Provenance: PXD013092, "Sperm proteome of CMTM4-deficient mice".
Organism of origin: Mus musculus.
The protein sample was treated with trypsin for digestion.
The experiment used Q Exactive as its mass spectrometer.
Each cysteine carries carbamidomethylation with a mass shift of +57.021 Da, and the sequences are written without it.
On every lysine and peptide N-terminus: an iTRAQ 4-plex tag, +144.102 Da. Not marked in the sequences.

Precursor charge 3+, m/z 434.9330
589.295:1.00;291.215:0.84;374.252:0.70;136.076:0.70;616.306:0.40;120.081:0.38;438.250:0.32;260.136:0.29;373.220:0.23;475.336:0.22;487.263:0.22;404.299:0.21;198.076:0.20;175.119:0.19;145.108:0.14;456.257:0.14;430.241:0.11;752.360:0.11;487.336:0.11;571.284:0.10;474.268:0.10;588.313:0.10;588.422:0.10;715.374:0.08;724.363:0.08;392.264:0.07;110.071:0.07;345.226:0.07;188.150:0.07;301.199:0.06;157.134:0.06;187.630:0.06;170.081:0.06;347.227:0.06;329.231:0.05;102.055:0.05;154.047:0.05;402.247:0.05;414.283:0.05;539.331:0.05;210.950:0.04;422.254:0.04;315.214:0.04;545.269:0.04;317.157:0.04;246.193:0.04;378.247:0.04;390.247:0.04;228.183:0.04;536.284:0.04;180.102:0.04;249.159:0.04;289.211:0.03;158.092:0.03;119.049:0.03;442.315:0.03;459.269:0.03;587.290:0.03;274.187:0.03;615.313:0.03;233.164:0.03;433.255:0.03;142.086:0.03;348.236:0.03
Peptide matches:
1) DLNEVIAIK: 0.99
Elemental formula: C53[13C]6H103N13[15N]2O17
Monoisotopic mass: 1301.7798 Da
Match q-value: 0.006
Protein's organism: Mus musculus
Peaks accounted for: 291.215 -> y1; 404.299 -> y2; 475.336 -> y3; 588.422 -> y4; 260.136 -> b1; 373.220 -> b2; 487.263 -> b3; 616.306 -> b4; 715.374 -> b5; 274.187 -> y1-NH3; 345.226 -> a2; 459.269 -> a3; 588.313 -> a4; 102.055 -> imm E; 145.108 -> whole tag